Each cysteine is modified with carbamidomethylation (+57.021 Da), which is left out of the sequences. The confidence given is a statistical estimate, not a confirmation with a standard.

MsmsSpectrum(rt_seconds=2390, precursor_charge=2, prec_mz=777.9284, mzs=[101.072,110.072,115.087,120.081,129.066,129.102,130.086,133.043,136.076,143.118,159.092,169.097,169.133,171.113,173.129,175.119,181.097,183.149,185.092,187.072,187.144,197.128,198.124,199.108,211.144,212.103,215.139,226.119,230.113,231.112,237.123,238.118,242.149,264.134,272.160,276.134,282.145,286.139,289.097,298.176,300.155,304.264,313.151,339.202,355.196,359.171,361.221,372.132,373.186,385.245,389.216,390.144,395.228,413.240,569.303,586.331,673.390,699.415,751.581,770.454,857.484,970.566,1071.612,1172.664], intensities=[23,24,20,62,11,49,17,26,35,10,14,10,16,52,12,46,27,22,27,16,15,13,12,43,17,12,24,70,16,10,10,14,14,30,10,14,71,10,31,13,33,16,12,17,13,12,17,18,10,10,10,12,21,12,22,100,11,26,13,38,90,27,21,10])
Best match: ADVPTTLSALPQSVR, high
Theoretical neutral mass: 1553.8413 Da
Precursor error: +0.6 ppm
Bond coverage: 11 of 14
Precursor neutral mass: 1553.842 Da
Residues the ladder does not order: A1-D2, P11-Q12, S13-V14
Annotation: 101.072: immonium Q | 175.119: y(1) | 187.072: b(2) | 272.160: internal LSA | 282.145: internal PTT-H2O | 286.139: b(3) | 298.176: internal VPT | 300.155: internal PTT | 313.151: internal PQS | 339.202: internal LPQ | 361.221: y(3) | 385.245: internal LSAL | 413.240: internal PTTL | 569.303: y(5)-NH3 | 586.331: y(5) | 699.415: y(6) | 770.454: y(7) | 857.484: y(8) | 970.566: y(9) | 1071.612: y(10) | 1172.664: y(11)

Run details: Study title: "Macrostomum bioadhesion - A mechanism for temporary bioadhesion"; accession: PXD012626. Organism of origin: Macrostomum lignano. Experimental condition: strain: DV1. Enzyme used for proteolysis: trypsin. Instrument and fragmentation method: Q Exactive, HCD.